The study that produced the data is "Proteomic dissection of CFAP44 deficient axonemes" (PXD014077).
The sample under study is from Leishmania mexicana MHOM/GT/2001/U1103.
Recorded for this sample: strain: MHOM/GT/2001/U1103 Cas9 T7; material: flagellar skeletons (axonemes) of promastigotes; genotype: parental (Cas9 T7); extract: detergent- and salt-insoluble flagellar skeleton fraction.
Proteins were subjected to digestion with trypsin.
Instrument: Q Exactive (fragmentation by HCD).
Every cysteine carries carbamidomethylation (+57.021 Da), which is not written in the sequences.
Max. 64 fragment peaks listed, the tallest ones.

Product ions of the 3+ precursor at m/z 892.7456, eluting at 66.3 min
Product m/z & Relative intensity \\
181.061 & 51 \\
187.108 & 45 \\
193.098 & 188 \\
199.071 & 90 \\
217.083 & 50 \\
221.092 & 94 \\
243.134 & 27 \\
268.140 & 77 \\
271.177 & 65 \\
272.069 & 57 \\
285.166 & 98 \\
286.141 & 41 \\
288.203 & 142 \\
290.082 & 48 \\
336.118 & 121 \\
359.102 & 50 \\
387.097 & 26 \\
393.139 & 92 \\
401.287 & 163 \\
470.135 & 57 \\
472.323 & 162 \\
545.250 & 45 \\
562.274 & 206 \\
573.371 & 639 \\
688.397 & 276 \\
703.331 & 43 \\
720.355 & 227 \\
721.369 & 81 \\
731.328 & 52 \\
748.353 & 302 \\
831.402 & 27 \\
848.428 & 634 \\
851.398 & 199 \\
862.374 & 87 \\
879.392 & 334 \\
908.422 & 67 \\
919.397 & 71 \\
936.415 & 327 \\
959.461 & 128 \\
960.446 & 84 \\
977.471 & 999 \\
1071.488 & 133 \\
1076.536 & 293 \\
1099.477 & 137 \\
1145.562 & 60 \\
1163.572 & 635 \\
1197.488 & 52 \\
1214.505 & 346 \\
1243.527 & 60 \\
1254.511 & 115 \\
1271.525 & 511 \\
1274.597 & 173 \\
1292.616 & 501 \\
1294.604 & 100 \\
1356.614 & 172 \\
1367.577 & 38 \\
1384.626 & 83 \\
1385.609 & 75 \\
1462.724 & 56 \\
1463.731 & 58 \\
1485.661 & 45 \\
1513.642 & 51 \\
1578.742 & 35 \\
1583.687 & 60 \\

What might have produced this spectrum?
QRYNWMGYDGIESVECDTALLR
Conf.: 0.99

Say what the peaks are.
187.108 [SV internal] | 193.098 [GY-CO internal] | 199.071 [ES-H2O internal] | 217.083 [ES internal] | 221.092 [GY internal] | 243.134 [IE internal] | 268.140 [b2-NH3+] | 271.177 [y2-NH3+] | 272.069 [EC-H2O internal] | 285.166 [b2+] | 286.141 [DGI internal] | 288.203 [y2+] | 290.082 [EC internal] | 336.118 [GYD internal] | 393.139 [GYDG internal] | 401.287 [y3+] | 472.323 [y4+] | 545.250 [b4-NH3+] | 562.274 [b4+] | 573.371 [y5+] | 688.397 [y6+] | 720.355 [a5+] | 731.328 [b5-NH3+] | 748.353 [b5+] | 831.402 [y7-NH3+] | 848.428 [y7+] | 851.398 [a6+] | 879.392 [b6+] | 908.422 [a7+] | 936.415 [b7+] | 959.461 [y8-H2O+] | 960.446 [y8-NH3+] | 977.471 [y8+] | 1071.488 [a8+] | 1076.536 [y9+] | 1099.477 [b8+] | 1145.562 [y10-H2O+] | 1163.572 [y10+] | 1197.488 [b9-NH3+] | 1214.505 [b9+] | 1243.527 [a10+] | 1271.525 [b10+] | 1292.616 [y11+] | 1367.577 [b11-NH3+] | 1462.724 [y13+] | 1463.731 [y13+ M+1] | 1485.661 [a12+] | 1513.642 [b12+]

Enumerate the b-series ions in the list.
b2, b4, b5, b6, b7, b8, b9, b10 and b12.

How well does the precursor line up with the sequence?
A theoretical m/z of 892.7442 puts the error at +1.5 ppm.

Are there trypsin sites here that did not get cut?
1, located after R2.